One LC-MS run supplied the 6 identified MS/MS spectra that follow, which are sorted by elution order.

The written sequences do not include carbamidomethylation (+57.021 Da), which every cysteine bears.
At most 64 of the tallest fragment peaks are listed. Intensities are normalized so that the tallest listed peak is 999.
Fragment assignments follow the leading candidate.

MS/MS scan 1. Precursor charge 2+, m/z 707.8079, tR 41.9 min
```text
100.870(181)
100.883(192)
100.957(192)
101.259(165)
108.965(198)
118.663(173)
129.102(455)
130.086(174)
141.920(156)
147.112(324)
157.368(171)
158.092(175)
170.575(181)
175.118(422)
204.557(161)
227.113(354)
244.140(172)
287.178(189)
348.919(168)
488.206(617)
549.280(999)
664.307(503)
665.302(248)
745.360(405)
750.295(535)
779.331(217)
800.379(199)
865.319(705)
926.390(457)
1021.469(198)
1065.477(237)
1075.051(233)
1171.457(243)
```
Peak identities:
158.092: y_1-NH3
175.118: y_1
227.113: b_2-NH3
244.140: b_2
488.206: b_4
549.280: y_4
664.307: y_5
750.295: b_6
779.331: y_6
865.319: b_7
926.390: y_7
Likeliest peptide: SREDFDDLCTR with an M+1 precursor (high)
Elemental formula: C56H88N18O23S

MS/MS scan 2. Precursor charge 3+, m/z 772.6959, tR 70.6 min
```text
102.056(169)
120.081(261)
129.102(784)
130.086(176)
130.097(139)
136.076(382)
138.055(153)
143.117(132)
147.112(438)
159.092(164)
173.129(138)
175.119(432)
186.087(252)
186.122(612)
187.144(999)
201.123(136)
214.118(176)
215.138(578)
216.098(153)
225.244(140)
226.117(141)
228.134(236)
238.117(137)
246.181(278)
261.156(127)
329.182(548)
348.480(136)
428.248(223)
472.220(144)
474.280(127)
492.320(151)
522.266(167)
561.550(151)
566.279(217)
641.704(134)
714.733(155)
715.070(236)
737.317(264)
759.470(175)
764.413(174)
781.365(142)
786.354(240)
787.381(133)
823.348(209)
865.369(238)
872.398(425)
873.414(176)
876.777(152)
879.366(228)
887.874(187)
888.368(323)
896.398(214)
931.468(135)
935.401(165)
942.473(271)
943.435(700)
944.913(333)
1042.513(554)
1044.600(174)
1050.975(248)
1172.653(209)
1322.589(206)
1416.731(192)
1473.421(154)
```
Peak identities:
102.056: immonium E
129.102: y_1-H2O
130.086: y_1-NH3
147.112: y_1
186.087: int. AGG
187.144: a_2
215.138: b_2
228.134: int. VAG
261.156: y_2
329.182: b_3
428.248: b_4
472.220: y_9^2
823.348: y_15^2
872.398: y_8
879.366: y_16-NH3^2
887.874: y_16^2
888.368: y_16^2+i
935.401: y_17-H2O^2
943.435: y_9
1042.513: y_10
1050.975: y_19^2
Likeliest peptide: TLNVLECDNDVVAGGSHCLNK with an M+1 precursor (high)
Elemental formula: C94H155N29O35S2

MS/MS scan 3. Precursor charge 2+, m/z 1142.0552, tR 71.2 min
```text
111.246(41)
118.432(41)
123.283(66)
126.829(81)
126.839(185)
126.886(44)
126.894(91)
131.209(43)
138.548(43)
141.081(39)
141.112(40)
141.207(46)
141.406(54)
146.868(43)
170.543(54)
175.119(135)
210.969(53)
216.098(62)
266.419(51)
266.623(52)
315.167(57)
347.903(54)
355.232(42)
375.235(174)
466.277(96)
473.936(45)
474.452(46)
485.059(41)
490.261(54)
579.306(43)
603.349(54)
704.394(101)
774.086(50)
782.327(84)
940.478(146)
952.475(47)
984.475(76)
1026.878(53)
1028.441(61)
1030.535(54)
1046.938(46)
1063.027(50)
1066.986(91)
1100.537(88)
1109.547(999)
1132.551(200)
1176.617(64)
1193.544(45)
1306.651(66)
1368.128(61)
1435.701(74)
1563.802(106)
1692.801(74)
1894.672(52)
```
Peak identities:
175.119: y_1
216.098: b_3
315.167: b_4
375.235: y_3
490.261: y_4
603.349: y_5
704.394: y_6
1176.617: y_10
Likeliest peptide: SAGVM(+15.99)QEKEETEELTLDSIR with an M+2 precursor (fairly high)
Elemental formula: C93H157N25O39S

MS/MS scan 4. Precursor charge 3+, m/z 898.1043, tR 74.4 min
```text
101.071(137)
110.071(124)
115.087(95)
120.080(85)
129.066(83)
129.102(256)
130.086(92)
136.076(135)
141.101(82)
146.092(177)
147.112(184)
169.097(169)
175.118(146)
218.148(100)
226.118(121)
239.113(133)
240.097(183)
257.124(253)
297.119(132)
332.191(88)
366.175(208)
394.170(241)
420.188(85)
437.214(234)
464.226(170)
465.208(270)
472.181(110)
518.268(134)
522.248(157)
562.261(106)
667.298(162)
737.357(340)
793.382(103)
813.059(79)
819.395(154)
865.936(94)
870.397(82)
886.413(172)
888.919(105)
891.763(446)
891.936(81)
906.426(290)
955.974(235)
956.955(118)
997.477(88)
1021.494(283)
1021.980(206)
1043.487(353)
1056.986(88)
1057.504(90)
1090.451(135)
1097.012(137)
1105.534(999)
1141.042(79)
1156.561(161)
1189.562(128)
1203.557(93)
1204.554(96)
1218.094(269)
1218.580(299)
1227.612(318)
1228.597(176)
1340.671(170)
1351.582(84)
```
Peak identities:
101.071: a_1
110.071: immonium H
129.102: y_1-H2O
130.086: y_1-NH3
141.101: int. PA-CO
147.112: y_1
169.097: int. PA
218.148: y_2
226.118: int. GPA
239.113: b_2-H2O
240.097: b_2-NH3
257.124: b_2
297.119: b_3-NH3
332.191: y_3
394.170: b_4-NH3
464.226: b_5-H2O
465.208: b_5-NH3
472.181: int. PAMGD
518.268: y_4
522.248: y_9^2
562.261: b_6-NH3
793.382: y_23^3
819.395: y_7
891.763: parent-H2O^3
906.426: y_8
955.974: y_18^2
1021.494: y_19^2
1043.487: y_9
1097.012: y_21-NH3^2
1105.534: y_21^2
1141.042: y_22^2
1156.561: y_10
1189.562: y_23^2
1218.094: y_24^2
1227.612: y_11
1228.597: b_24-H2O^2
1340.671: y_12
1351.582: b_14
Likeliest peptide: QQGPAPAMGDQGNVIAIHSTAEWNAK with an M+1 precursor (high)
Elemental formula: C115H179N35O38S

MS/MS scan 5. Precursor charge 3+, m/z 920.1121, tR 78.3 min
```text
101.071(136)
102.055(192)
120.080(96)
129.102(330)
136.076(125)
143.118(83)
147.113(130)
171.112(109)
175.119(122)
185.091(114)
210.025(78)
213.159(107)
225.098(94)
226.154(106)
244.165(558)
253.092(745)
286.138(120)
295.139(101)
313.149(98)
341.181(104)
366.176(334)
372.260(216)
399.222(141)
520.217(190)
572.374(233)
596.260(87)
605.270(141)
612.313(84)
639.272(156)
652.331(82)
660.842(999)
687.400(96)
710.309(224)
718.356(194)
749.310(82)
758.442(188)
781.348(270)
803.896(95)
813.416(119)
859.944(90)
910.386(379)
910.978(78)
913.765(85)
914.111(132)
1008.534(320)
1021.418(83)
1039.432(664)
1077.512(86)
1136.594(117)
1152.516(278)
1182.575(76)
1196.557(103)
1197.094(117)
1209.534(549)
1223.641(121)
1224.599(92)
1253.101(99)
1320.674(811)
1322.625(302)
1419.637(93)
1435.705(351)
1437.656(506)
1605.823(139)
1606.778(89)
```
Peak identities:
101.071: immonium Q
102.055: immonium E
129.102: y_1-H2O
136.076: immonium Y
143.118: int. LG-CO
147.113: y_1
171.112: int. LG
185.091: int. PS
225.098: a_2
226.154: y_2-H2O
244.165: y_2
253.092: b_2
286.138: int. GID
295.139: int. PSQ-H2O
313.149: int. PSQ
366.176: b_3
372.260: y_3
399.222: int. LGID
520.217: b_10^2
572.374: y_5
596.260: b_12-H2O^2
605.270: b_12^2
612.313: y_11^2
639.272: b_6
652.331: y_12-NH3^2
660.842: y_12^2
687.400: y_6
710.309: b_7
718.356: y_13^2
758.442: y_7
781.348: b_8
859.944: y_16^2
910.386: b_9
913.765: parent-H2O^3
914.111: parent-NH3^3
1008.534: y_9
1021.418: b_10-H2O
1039.432: b_10
1136.594: y_10
1152.516: b_11
1209.534: b_12
1320.674: y_12
1322.625: b_13
1419.637: b_14-H2O
1435.705: y_13
1437.656: b_14
1605.823: y_15
Likeliest peptide: DHLGTDAAEELGIDPSQSYADSIKPK with an M+1 precursor (high)
Elemental formula: C118H185N31O45

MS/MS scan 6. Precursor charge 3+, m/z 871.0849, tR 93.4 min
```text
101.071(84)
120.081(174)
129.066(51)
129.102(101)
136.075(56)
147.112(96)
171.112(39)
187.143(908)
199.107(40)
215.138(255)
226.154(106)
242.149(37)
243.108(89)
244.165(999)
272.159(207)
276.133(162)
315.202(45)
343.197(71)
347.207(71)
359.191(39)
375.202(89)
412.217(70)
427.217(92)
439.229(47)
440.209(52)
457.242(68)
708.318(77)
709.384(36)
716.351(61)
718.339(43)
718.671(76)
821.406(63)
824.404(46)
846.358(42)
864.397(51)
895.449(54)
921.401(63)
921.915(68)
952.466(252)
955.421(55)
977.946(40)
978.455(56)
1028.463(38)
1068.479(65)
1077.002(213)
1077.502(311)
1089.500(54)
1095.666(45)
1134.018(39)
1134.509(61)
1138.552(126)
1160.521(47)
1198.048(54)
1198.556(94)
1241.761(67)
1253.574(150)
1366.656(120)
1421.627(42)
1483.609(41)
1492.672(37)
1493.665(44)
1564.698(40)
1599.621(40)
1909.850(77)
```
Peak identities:
101.071: int. GA-CO
120.081: immonium F
129.066: int. GA
129.102: y_1-H2O
136.075: immonium Y
147.112: y_1
171.112: int. IG
187.143: a_2
199.107: int. PT
215.138: b_2
226.154: y_2-H2O
242.149: int. IGA
243.108: int. GAN
244.165: y_2
272.159: b_3
315.202: a_4
343.197: b_4
359.191: y_3
427.217: int. PTLD
439.229: b_5-H2O
440.209: b_5-NH3
457.242: b_5
708.318: y_6
821.406: y_7
864.397: parent-H2O^3
921.401: y_16^2
977.946: y_17^2
978.455: y_17^2+i
1028.463: y_18^2
1068.479: y_19-NH3^2
1077.002: y_19^2
1077.502: y_19^2+i
1089.500: y_9
1134.018: y_20^2
1134.509: y_20^2+i
1160.521: y_10
1198.048: y_22^2
1198.556: y_22^2+i
1421.627: y_12
1492.672: y_13
1493.665: y_13+i
Likeliest peptide: TIGANPTLDYAANFAHMLGYEDPK with an M+2 precursor (high)
Elemental formula: C117H173N29O37S

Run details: Taxonomy: Marchantia polymorpha. Sample conditions: run type: fraction series; material: thallus with rhizoids; pooled conditions: Tak-1, Tak-2, Mpfer-1, Mpmri-1; extract: strong cation exchange fractionation; fraction: SCX fraction 7. The peptides come from proteins digested with trypsin. MS instrument: Q Exactive Plus | fragmentation: HCD.